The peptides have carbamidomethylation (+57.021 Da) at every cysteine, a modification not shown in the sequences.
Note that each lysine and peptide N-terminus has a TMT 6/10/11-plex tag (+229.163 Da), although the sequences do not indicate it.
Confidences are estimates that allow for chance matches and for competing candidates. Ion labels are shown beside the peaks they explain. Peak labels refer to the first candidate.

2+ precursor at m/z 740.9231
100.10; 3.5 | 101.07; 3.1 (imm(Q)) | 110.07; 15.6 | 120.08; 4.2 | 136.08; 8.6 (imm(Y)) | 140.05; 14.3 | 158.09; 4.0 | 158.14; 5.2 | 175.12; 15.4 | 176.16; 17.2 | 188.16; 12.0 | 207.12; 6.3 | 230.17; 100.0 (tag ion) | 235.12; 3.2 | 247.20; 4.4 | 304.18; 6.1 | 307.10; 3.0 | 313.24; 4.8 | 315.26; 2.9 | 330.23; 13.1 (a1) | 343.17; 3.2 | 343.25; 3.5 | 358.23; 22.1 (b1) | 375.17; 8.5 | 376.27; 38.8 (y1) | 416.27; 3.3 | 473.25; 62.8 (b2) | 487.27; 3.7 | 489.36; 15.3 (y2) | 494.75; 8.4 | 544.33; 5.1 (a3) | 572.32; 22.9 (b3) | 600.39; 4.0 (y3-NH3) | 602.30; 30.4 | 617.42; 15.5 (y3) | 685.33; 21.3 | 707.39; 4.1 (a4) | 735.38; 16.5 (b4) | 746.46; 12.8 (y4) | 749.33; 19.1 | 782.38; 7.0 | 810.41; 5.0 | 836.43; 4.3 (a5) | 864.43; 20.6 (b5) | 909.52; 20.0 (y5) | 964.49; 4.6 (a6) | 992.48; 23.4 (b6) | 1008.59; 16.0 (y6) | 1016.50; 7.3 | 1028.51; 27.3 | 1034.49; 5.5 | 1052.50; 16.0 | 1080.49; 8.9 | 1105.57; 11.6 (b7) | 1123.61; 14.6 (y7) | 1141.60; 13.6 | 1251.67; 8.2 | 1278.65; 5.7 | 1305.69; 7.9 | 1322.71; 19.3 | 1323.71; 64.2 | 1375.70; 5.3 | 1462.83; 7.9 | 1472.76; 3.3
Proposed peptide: QDVYEQLK (99%)
Modified residues: only the fixed ones
Share of listed intensity explained: 51%
Cleavages seen: 7 of 7
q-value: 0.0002
From protein: 26S proteasome non-ATPase regulatory subunit 1 (NEMVEDRAFT_v1g193603, A7SUA4)
Position in protein: 501-508
Taxon: Nematostella vectensis
Neutral mass: 1479.832 Da

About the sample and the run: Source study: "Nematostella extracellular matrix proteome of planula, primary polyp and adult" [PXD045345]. The sample comes from Nematostella vectensis. Peptides were generated by digestion with trypsin. The mass spectrometer used for acquisition was Q Exactive.